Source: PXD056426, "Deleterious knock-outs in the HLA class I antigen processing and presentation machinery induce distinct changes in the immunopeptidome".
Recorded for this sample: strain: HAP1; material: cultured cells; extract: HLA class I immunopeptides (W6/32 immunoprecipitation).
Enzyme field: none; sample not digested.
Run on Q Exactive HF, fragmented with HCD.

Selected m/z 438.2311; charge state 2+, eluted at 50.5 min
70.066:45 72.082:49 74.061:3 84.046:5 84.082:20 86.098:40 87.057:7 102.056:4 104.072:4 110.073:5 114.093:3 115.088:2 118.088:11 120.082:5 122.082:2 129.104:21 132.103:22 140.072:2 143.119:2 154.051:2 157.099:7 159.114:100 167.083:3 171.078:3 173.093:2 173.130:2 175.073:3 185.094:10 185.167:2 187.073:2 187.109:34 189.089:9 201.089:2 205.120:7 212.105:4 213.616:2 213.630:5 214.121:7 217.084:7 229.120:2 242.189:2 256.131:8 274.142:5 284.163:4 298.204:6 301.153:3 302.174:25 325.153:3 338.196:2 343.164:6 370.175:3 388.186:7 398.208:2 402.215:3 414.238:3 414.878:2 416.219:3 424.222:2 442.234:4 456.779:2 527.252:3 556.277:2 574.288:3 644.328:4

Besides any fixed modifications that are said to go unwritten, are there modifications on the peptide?
None.

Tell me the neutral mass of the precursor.
By the relation M = (m/z − 1.00728) × 2, M is 874.448 Da.

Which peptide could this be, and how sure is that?
SVSSVNPSV, probability 0.99

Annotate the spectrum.
m/z 159.11: a2
m/z 72.08: imm(V)
m/z 70.07: imm(P)
m/z 187.11: b2
m/z 302.17: y3
m/z 118.09: y1
m/z 185.09: int. PS
m/z 256.13: b3-18
m/z 157.10: int. PS-28
m/z 388.19: int. SSVN
m/z 87.06: imm(N)
m/z 205.12: y2
m/z 214.12: int. VN
m/z 343.16: b4-18
m/z 274.14: b3
m/z 212.11: int. NP
m/z 442.23: b5-18
m/z 284.16: y3-18
m/z 167.08: int. PS-18
m/z 416.22: y4
m/z 574.29: b6
m/z 301.15: int. SVN
m/z 175.07: int. SS
m/z 556.28: b6-18
m/z 398.21: y4-18

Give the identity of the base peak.
m/z 159.114 is identified as a2, representing the first 2 residues (SV), charge 1+, minus CO.

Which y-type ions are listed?
y1, y2, y3 and y4.